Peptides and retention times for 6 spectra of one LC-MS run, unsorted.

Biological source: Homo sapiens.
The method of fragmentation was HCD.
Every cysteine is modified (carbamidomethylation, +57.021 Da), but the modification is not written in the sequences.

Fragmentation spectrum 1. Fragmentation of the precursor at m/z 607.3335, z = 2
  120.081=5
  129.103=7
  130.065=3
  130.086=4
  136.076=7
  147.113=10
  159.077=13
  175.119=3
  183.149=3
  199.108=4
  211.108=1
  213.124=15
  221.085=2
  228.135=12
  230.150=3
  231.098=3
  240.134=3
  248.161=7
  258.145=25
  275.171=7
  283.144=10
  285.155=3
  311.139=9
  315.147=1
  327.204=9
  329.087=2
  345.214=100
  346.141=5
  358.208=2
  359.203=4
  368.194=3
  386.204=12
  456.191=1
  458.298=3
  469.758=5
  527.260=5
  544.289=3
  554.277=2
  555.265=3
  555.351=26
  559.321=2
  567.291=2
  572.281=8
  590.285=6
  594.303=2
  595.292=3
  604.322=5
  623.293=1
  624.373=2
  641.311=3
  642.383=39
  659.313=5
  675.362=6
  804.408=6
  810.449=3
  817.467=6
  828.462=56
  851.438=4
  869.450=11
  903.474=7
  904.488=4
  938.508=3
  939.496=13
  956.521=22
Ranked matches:
* TGVQWSPIPTK (confidence 0.99)
Peak labels:
345.214 → y3+
828.462 → y7+
642.383 → y6+
555.351 → y5+
258.145 → b3+
956.521 → y8+
939.496 → y8-NH3+
159.077 → b2+
386.204 → b4+
228.135 → internal VQ
869.450 → b8+
147.113 → y1+
327.204 → y3-H2O+
572.281 → b5+
248.161 → y2+
129.103 → y1-H2O+
659.313 → b6+
469.758 → y8-H2O++
851.438 → b8-H2O+
199.108 → internal PT
130.086 → y1-NH3+
368.194 → b4-H2O+
240.134 → b3-H2O+
810.449 → y7-H2O+
285.155 → internal GVQ
938.508 → y8-H2O+
230.150 → a3+
544.289 → a5+
641.311 → b6-H2O+
458.298 → y4+
624.373 → y6-H2O+
554.277 → b5-H2O+
358.208 → a4+
315.147 → internal QW
Retention time: 41.1 min

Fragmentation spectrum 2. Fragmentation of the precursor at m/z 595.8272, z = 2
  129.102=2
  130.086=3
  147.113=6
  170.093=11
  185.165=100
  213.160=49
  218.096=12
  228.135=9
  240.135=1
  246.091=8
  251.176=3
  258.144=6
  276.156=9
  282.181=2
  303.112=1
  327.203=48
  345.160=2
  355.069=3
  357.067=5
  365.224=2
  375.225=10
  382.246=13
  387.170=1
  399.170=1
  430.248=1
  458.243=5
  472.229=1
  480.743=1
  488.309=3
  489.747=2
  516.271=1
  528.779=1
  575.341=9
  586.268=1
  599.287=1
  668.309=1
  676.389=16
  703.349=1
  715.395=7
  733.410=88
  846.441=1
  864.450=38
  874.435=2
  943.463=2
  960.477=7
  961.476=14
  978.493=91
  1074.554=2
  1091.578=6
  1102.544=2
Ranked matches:
* VLNMGTSIVEK (confidence 0.99)
Peak labels:
185.165 → a2+
978.493 → y9+
733.410 → y7+
213.160 → b2+
327.203 → b3+
864.450 → y8+
676.389 → y6+
961.476 → y9-NH3+
218.096 → internal NM-CO
375.225 → y3+
575.341 → y5+
228.135 → internal LN
276.156 → y2+
246.091 → internal NM
715.395 → y7-H2O+
960.477 → y9-H2O+
147.113 → y1+
258.144 → y2-H2O+
1091.578 → y10+
458.243 → b4+
488.309 → y4+
130.086 → y1-NH3+
1074.554 → y10-NH3+
129.102 → y1-H2O+
489.747 → y9++
480.743 → y9-H2O++
846.441 → y8-H2O+
303.112 → internal NMG
430.248 → a4+
703.349 → b7+
599.287 → b6-NH3+
Retention time: 38.2 min

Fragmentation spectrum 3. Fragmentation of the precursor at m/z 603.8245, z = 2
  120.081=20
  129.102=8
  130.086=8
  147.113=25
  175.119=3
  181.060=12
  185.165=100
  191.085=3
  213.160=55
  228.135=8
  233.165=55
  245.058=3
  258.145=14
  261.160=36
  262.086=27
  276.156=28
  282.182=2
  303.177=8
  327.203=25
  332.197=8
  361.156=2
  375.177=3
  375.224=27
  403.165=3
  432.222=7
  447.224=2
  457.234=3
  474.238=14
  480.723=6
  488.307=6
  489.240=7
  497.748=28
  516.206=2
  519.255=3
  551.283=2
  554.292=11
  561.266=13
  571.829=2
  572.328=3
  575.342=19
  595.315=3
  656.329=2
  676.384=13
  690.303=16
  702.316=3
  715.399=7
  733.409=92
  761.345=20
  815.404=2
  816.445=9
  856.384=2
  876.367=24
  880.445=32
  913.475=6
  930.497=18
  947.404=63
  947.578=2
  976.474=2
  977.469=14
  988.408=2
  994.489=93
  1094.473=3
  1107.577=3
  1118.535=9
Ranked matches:
* VLNM(ox)GTSIVEK (confidence 0.99)
Peak labels:
185.165 → a2+
994.489 → y9+
733.409 → y7+
213.160 → b2+
880.445 → y8+
497.748 → y9++
276.156 → y2+
375.224 → y3+
262.086 → internal NM(ox)
147.113 → y1+
327.203 → b3+
575.342 → y5+
930.497 → y9-CH4SO+
977.469 → y9-NH3+
474.238 → b4+
258.145 → y2-H2O+
676.384 → y6+
554.292 → y10++
816.445 → y8-CH4SO+
130.086 → y1-NH3+
228.135 → internal LN
129.102 → y1-H2O+
489.240 → y9-NH3++
715.399 → y7-H2O+
488.307 → y4+
913.475 → b9-H2O+
1107.577 → y10+
595.315 → parent-NH3++
702.316 → b7-NH3+
976.474 → y9-H2O+
815.404 → b8-NH3+
571.829 → parent-CH4SO++
Retention time: 30.4 min

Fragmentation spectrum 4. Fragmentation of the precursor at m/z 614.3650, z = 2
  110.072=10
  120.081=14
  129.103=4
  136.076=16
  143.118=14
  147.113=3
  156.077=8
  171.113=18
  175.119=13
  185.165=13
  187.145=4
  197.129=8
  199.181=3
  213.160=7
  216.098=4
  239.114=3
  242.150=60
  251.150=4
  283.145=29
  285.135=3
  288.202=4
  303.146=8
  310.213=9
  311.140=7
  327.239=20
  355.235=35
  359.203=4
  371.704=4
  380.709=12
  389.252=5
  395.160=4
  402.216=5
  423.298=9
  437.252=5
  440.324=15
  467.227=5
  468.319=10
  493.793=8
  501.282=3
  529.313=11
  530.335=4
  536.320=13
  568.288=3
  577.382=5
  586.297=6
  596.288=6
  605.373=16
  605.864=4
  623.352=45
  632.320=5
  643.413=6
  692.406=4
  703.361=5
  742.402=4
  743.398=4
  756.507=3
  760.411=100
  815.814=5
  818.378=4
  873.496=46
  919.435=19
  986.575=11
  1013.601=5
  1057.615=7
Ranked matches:
* GLALLHSFTIR (confidence 0.99)
Peak labels:
760.411 → y6+
242.150 → b3+
873.496 → y7+
623.352 → y5+
355.235 → b4+
327.239 → a4+
171.113 → b2+
605.373 → b6+
440.324 → a5+
120.081 → Imm-F
143.118 → a2+
536.320 → y4+
175.119 → y1+
380.709 → y6++
986.575 → y8+
529.313 → y9++
468.319 → b5+
110.072 → Imm-H
493.793 → y8++
1057.615 → y9+
437.252 → y7++
389.252 → y3+
577.382 → a6+
371.704 → y6-H2O++
251.150 → internal LH
742.402 → y6-H2O+
692.406 → b7+
288.202 → y2+
Another precursor seems to contribute: FYTDAMVVFH [z=2] - y1+ 156.077, y2+ 303.146, b2+ 311.140, y3+ 402.216, y4+ 501.282, y5+ 632.320, y6+ 703.361, y8+ 919.435
Retention time: 48.1 min

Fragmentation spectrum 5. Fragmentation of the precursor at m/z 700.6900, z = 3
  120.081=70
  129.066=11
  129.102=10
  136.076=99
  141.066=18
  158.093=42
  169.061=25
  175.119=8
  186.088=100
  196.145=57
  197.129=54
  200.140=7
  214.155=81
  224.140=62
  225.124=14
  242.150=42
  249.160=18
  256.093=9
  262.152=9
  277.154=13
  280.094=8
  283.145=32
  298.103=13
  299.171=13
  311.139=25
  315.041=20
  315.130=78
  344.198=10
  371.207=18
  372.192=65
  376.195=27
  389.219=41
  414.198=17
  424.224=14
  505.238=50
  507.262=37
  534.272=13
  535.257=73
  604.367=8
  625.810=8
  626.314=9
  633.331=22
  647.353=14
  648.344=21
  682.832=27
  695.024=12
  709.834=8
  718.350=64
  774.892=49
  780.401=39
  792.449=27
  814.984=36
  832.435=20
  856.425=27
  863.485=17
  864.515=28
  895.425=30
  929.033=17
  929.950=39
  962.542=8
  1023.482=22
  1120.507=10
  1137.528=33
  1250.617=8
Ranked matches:
* QLFYLANLNQDFKENSR (confidence 0.99)
Peak labels:
186.088 → internal AN
136.076 → Imm-Y
214.155 → a2+
535.257 → b4-NH3+
120.081 → Imm-F
372.192 → b3-NH3+
718.350 → y12++
224.140 → b2-H2O+
505.238 → y4+
774.892 → y13++
158.093 → y1-NH3+
242.150 → b2+
389.219 → b3+
929.950 → y15++
780.401 → y6+
1137.528 → y9+
283.145 → internal FY-CO
895.425 → y7+
856.425 → y14++
682.832 → y11++
376.195 → y3+
311.139 → internal FY
633.331 → y5+
1023.482 → y8+
648.344 → b5-NH3+
832.435 → b7-H2O+
249.160 → internal YL-CO
371.207 → b3-H2O+
647.353 → b5-H2O+
225.124 → b2-NH3+
424.224 → internal LFY
277.154 → internal YL
534.272 → b4-H2O+
299.171 → internal LAN
1120.507 → y9-NH3+
262.152 → y2+
626.314 → y10++ isotope
175.119 → y1+
709.834 → y12-NH3++
625.810 → y10++
1250.617 → y10+
Retention time: 49.5 min

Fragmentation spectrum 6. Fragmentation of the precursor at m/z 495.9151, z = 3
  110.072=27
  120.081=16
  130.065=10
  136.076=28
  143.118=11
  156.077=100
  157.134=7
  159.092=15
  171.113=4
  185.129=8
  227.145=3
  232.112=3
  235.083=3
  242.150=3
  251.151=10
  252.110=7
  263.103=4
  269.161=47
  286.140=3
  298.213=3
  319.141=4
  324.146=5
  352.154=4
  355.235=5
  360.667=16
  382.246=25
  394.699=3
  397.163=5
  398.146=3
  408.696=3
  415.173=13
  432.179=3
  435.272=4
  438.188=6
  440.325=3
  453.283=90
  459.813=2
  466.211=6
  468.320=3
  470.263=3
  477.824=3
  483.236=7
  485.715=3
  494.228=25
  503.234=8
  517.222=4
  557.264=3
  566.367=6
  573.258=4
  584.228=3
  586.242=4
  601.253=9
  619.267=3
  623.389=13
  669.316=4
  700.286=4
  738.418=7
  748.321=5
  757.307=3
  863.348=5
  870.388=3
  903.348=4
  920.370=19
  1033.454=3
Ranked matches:
* YNHWFDGLALLH (confidence 0.99)
Peak labels:
156.077 → y1+
453.283 → y4+
269.161 → y2+
136.076 → Imm-Y
110.072 → Imm-H
382.246 → y3+
920.370 → b7+
120.081 → Imm-F
159.092 → Imm-W
623.389 → y6+
415.173 → b3+
143.118 → internal GL-CO
251.151 → y2-H2O+
601.253 → b4+
185.129 → internal LA
252.110 → internal NH
157.134 → internal LA-CO
738.418 → y7+
438.188 → internal NHW
566.367 → y5+
355.235 → internal GLAL
324.146 → internal HW
748.321 → b5+
863.348 → b6+
397.163 → b3-H2O+
573.258 → a4+
171.113 → internal GL
586.242 → internal HWFD
903.348 → b7-NH3+
435.272 → y4-H2O+
263.103 → internal FD
227.145 → y4++
298.213 → internal LAL
398.146 → b3-NH3+
432.179 → b6++
242.150 → internal GLA
584.228 → b4-NH3+
286.140 → internal DGL
1033.454 → b8+
Retention time: 53.6 min